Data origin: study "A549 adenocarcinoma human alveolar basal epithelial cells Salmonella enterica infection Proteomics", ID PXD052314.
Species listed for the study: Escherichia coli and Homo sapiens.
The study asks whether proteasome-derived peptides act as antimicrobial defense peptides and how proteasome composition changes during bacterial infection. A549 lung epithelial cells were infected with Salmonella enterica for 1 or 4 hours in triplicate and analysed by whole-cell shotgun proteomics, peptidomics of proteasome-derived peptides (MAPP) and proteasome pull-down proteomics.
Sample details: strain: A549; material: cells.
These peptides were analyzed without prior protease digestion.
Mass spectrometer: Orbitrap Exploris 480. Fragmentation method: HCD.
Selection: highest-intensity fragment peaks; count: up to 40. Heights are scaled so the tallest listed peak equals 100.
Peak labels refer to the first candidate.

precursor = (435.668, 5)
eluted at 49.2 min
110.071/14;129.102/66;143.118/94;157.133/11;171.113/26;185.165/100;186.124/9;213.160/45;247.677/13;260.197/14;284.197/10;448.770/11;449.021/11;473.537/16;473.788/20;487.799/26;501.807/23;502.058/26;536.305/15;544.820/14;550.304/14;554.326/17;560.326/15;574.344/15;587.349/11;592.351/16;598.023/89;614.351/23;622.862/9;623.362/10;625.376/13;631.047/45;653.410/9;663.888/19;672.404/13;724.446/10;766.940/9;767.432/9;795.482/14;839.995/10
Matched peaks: 260.197 -> y2, 653.410 -> y5, 724.446 -> y6, 795.482 -> y7, 574.344 -> y15+++, 598.023 -> y16+++, 631.047 -> y17+++, 171.113 -> b2, 284.197 -> b3, 143.118 -> a2, 110.071 -> imm. H
Peptide: AVLVALKRAQSELAAHQKKI (highly likely, 90%)
Modifications: none | Formula: C97H172N30O26 | Bond coverage: 8 of 19 | Protein: Proteasome subunit alpha type-1 (PSMA1, P25786) | Species: Homo sapiens